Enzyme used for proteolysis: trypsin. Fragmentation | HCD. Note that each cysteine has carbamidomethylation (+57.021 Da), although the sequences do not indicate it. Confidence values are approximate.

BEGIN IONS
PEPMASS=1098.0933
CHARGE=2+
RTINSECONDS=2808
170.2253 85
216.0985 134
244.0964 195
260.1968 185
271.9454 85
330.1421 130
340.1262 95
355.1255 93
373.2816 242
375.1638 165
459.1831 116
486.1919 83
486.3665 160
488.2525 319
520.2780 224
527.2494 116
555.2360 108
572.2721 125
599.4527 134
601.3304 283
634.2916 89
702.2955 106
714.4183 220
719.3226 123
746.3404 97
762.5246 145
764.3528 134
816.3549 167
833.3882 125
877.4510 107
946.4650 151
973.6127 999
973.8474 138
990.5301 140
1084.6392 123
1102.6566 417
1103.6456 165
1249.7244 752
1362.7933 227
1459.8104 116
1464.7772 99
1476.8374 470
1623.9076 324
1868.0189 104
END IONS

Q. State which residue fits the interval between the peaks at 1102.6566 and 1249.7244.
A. It works out to 147.0678, which fits phenylalanine (F) (residue mass 147.0684).

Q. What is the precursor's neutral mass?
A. 2194.172 Da, i.e. (m/z − 1.00728) × 2.

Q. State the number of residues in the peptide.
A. Number of residues: 18.

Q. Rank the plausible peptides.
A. ISQNEFNLFEPNYLILLK - 99%

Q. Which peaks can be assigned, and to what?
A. 216.0985 [SQ internal] | 260.1968 [y2] | 330.1421 [SQN internal] | 373.2816 [y3] | 459.1831 [SQNE internal] | 486.3665 [y4] | 488.2525 [PNYL internal] | 555.2360 [b5-NH3] | 572.2721 [b5] | 599.4527 [y5] | 714.4183 [PNYLIL internal] | 719.3226 [b6] | 762.5246 [y6] | 816.3549 [b7-NH3] | 833.3882 [b7] | 946.4650 [b8] | 973.6127 [y8] | 1084.6392 [y9-H2O] | 1102.6566 [y9] | 1249.7244 [y10] | 1362.7933 [y11] | 1459.8104 [y12-NH3] | 1476.8374 [y12] | 1623.9076 [y13]

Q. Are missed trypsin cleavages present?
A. No missed sites.

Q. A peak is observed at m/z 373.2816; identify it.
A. The ion observed at m/z 373.2816 is y3. It represents the last 3 residues (LLK), charge 1+.

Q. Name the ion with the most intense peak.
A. It is y8 at m/z 973.6127: the last 8 residues (PNYLILLK), charge 1+.